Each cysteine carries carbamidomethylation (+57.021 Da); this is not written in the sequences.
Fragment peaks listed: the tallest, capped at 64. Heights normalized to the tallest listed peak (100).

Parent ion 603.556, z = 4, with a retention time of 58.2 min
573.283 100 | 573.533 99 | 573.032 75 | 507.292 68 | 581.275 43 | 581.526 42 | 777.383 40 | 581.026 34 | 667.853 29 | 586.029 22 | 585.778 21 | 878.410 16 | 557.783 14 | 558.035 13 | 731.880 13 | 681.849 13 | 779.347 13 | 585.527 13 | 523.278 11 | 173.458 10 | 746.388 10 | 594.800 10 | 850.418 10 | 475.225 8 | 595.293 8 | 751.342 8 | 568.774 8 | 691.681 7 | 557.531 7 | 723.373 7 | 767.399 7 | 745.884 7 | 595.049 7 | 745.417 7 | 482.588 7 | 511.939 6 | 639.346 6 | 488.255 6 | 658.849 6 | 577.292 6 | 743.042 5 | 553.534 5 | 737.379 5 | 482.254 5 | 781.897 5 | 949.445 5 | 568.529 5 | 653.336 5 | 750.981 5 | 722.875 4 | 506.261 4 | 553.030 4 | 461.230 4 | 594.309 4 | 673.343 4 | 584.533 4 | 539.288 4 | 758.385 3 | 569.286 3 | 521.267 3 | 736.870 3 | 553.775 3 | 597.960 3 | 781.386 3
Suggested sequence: no reliable match

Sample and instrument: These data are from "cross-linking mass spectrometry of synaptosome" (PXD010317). The sample is from Mus musculus. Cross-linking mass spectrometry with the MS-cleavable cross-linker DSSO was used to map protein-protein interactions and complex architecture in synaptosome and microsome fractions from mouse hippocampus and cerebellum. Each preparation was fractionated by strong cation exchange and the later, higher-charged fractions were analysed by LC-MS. Conditions of this sample: run type: fraction series; strain: C57BL/6; material: cerebellum; extract: synaptosome fraction; treatment: DSSO cross-linking; fraction: SCX fraction 18. Proteolytic enzyme: trypsin. Which instrument and fragmentation? LTQ Orbitrap Elite and CID.